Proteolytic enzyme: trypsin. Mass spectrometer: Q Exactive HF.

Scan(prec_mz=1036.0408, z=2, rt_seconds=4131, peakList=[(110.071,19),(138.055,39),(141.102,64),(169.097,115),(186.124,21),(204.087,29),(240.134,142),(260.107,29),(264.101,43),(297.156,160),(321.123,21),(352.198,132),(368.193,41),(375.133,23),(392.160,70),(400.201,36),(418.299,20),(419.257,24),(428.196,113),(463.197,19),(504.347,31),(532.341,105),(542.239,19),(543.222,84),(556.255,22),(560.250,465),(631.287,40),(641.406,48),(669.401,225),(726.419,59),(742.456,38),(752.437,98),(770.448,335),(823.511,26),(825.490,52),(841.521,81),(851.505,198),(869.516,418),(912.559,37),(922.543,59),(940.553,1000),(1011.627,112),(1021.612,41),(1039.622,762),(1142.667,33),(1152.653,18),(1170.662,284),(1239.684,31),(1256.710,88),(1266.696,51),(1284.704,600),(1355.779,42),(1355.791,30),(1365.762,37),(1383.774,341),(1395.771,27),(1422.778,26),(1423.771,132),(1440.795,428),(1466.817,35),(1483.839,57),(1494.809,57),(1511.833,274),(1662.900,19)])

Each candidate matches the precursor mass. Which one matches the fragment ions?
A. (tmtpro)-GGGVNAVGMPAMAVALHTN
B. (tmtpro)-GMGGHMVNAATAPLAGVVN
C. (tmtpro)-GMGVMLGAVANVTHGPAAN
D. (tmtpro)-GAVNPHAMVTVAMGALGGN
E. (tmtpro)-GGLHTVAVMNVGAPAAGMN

(tmtpro)-GGLHTVAVMNVGAPAAGMN, listed as E.

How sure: 99%
Peak identities: 940.553 b7, 1039.622 b8, 1284.704 b10, 560.250 y6, 1440.795 b12, 869.516 b6, 1383.774 b11, 770.448 b5, 1170.662 b9, 1511.833 b13, 669.401 b4, 851.505 b6-H2O, 297.156 internal GAPA, 240.134 internal APA, 352.198 internal LHT, 1423.771 b12-NH3, 169.097 internal AP, 428.196 internal PAAGM, 1011.627 a8, 532.341 b3, 752.437 b5-H2O, 1256.710 a10, 543.222 y6-NH3, 841.521 a6, 392.160 y4, 141.102 internal AP-CO, 922.543 b7-H2O, 1483.839 a13, 1494.809 b13-NH3, 1266.696 b10-H2O, 641.406 a4, 264.101 y2, 1355.779 a11, 1021.612 b8-H2O, 631.287 y7, 742.456 a5, 912.559 a7, 1365.762 b11-H2O, 1142.667 a9, 504.347 a3, 260.107 internal AGM, 1422.778 b12-H2O, 419.257 b2, 375.133 y4-NH3, 321.123 y3, 110.071 immonium H, 463.197 y5, 1662.900 b15-NH3, 1152.653 b9-H2O